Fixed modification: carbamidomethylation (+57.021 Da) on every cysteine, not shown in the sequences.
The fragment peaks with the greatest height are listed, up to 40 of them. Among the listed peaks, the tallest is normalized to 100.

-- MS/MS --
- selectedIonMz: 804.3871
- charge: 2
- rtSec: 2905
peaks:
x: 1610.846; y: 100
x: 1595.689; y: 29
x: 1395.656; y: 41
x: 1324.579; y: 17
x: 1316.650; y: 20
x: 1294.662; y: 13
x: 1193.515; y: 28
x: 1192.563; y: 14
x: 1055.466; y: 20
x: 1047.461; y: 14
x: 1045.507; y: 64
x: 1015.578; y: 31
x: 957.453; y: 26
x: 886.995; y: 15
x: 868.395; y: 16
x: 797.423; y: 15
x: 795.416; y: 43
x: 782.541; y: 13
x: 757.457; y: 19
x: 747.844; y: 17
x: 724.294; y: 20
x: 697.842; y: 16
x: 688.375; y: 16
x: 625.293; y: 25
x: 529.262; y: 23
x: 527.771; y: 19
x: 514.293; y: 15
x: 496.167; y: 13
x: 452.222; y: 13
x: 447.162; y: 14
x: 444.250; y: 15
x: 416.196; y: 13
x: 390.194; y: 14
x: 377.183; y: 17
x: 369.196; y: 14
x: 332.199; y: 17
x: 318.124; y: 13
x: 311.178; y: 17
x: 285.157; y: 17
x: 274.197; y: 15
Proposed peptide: VNAMFSYGIWEYK [strong, 90%]
Error: +6.6 ppm | Intensity explained: 20% | Backbone bonds with an ion: 5 of 12 | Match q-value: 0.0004 | Stretches of unproven order: V1-A3, S6-Y7, G8-I9, W10-K13
Interpreted peaks: 285.157 [b(3)] | 416.196 [b(4)] | 625.293 [y(4)] | 795.416 [y(6)] | 1045.507 [y(8)] | 1192.563 [y(9)]

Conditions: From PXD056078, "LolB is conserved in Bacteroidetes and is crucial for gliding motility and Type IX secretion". The material is from Flavobacterium johnsoniae. The digesting enzyme was trypsin. Recorded on timsTOF Pro.